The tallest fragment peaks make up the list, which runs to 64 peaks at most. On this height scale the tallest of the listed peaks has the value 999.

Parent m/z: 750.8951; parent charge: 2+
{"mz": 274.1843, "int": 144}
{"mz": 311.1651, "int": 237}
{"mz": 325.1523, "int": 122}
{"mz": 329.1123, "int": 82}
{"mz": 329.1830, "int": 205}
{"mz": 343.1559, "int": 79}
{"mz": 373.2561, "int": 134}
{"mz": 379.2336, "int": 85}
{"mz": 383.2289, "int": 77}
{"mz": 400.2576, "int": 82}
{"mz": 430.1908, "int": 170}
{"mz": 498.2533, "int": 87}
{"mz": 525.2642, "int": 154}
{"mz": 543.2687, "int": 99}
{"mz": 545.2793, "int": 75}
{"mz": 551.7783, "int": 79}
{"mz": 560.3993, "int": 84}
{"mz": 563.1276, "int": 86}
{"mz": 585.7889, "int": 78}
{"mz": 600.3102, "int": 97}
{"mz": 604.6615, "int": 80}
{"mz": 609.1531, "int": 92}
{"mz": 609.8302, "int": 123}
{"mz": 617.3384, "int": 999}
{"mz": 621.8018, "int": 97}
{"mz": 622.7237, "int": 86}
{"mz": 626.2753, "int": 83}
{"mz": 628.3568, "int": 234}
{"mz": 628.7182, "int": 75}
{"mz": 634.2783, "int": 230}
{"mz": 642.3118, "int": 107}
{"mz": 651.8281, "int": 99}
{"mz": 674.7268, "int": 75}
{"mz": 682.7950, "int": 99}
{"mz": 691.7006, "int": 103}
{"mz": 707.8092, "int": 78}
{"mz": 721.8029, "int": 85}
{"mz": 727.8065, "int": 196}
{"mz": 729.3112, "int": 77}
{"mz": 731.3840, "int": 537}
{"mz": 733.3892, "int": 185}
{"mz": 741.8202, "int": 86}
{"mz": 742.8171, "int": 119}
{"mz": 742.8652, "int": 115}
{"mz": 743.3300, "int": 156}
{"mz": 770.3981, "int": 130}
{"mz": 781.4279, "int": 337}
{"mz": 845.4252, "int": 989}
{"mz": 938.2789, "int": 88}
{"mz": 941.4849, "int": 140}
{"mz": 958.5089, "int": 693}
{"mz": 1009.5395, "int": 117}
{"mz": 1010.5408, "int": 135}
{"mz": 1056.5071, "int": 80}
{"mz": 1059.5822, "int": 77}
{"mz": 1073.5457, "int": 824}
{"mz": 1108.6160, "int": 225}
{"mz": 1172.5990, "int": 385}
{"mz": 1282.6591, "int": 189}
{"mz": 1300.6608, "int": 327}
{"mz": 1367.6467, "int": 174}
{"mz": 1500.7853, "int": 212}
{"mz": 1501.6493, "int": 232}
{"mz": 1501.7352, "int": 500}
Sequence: LSQVDLNNPM[Oxidation]VVR (99%)
Mods: oxidation on M10
Calculated mass: 1499.7766 Da
Intensity explained: 60%
Cleavages seen: 9 of 12
From protein: N-acetylated-alpha-linked acidic dipeptidase 2 (NAALAD2, A0AAA9TAD7)
Location: 640-652
Neutral mass: 1499.776 Da
Assignments:
{"mz": 274.1843, "int": 144} [y2]
{"mz": 311.1651, "int": 237} [b3-H2O]
{"mz": 325.1523, "int": 122} [none]
{"mz": 329.1123, "int": 82} [none]
{"mz": 329.1830, "int": 205} [b3]
{"mz": 343.1559, "int": 79} [none]
{"mz": 373.2561, "int": 134} [y3]
{"mz": 379.2336, "int": 85} [none]
{"mz": 383.2289, "int": 77} [none]
{"mz": 400.2576, "int": 82} [none]
{"mz": 430.1908, "int": 170} [SQVD internal]
{"mz": 498.2533, "int": 87} [none]
{"mz": 525.2642, "int": 154} [b5-H2O]
{"mz": 543.2687, "int": 99} [b5]
{"mz": 545.2793, "int": 75} [none]
{"mz": 551.7783, "int": 79} [none]
{"mz": 560.3993, "int": 84} [none]
{"mz": 563.1276, "int": 86} [none]
{"mz": 585.7889, "int": 78} [none]
{"mz": 600.3102, "int": 97} [y5-NH3]
{"mz": 604.6615, "int": 80} [none]
{"mz": 609.1531, "int": 92} [none]
{"mz": 609.8302, "int": 123} [none]
{"mz": 617.3384, "int": 999} [y5]
{"mz": 621.8018, "int": 97} [none]
{"mz": 622.7237, "int": 86} [none]
{"mz": 626.2753, "int": 83} [none]
{"mz": 628.3568, "int": 234} [none]
{"mz": 628.7182, "int": 75} [none]
{"mz": 634.2783, "int": 230} [none]
{"mz": 642.3118, "int": 107} [y11-NH3²⁺]
{"mz": 651.8281, "int": 99} [none]
{"mz": 674.7268, "int": 75} [none]
{"mz": 682.7950, "int": 99} [none]
{"mz": 691.7006, "int": 103} [none]
{"mz": 707.8092, "int": 78} [none]
{"mz": 721.8029, "int": 85} [none]
{"mz": 727.8065, "int": 196} [none]
{"mz": 729.3112, "int": 77} [none]
{"mz": 731.3840, "int": 537} [y6]
{"mz": 733.3892, "int": 185} [none]
{"mz": 741.8202, "int": 86} [none]
{"mz": 742.8171, "int": 119} [none]
{"mz": 742.8652, "int": 115} [none]
{"mz": 743.3300, "int": 156} [none]
{"mz": 770.3981, "int": 130} [b7]
{"mz": 781.4279, "int": 337} [y7-CH4SO]
{"mz": 845.4252, "int": 989} [y7]
{"mz": 938.2789, "int": 88} [none]
{"mz": 941.4849, "int": 140} [y8-NH3]
{"mz": 958.5089, "int": 693} [y8]
{"mz": 1009.5395, "int": 117} [y9-CH4SO]
{"mz": 1010.5408, "int": 135} [y9-CH4SO M+1]
{"mz": 1056.5071, "int": 80} [y9-NH3]
{"mz": 1059.5822, "int": 77} [none]
{"mz": 1073.5457, "int": 824} [y9]
{"mz": 1108.6160, "int": 225} [none]
{"mz": 1172.5990, "int": 385} [y10]
{"mz": 1282.6591, "int": 189} [y11-H2O]
{"mz": 1300.6608, "int": 327} [y11]
{"mz": 1367.6467, "int": 174} [none]
{"mz": 1500.7853, "int": 212} [precursor]
{"mz": 1501.6493, "int": 232} [none]
{"mz": 1501.7352, "int": 500} [none]

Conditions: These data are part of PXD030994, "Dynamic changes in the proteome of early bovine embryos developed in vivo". The sample material stems from Bos taurus. Sample conditions: strain: Holstein (donor dams); material: pooled embryos; setting: developed in vivo; time: blastocyst. Protein digestion was performed with trypsin. Measurements were performed with timsTOF Pro as the instrument.